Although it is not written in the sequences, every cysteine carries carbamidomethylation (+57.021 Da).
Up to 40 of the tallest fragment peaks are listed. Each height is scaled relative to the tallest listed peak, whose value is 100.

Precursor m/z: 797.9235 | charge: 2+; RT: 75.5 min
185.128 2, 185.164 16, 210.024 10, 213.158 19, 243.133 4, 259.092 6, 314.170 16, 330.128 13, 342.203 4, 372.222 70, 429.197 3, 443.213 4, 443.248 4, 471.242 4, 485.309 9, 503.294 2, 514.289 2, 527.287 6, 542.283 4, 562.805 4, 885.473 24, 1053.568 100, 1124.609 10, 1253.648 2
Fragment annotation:
503.294: y4
885.473: y8
443.248: y8++
1053.568: y10 +PA
527.287: y10++
1124.609: y11 +A
562.805: y11++
1253.648: y12 +E
213.158: b2 +VL
342.203: b3 +E
471.242: b4 +E
542.283: b5 +A
185.164: a2
514.289: a5
243.133: int. LE
259.092: int. EE
330.128: int. EEA
443.213: int. LEEA
Likeliest peptide: VLEEAPAPGIDEKAR - 90%
Modified residues: none
Elemental formula: C69H115N19O24
Precursor mass error: -2.4 ppm
Intensity explained: 67%
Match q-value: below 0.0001
Protein's organism: Pseudomonas putida
Residues the ladder does not order: V1-L2, P6-A7, P8-D11, E12-R15

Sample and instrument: Source species: Pseudomonas putida KT2440. Sample conditions: strain: PaW85 (KT2440 isogenic); material: whole cells; genotype: wild type; medium: M9 glucose + casamino acids; time: mid-log phase. Digestion: trypsin. Instrument of acquisition: LTQ Orbitrap XL.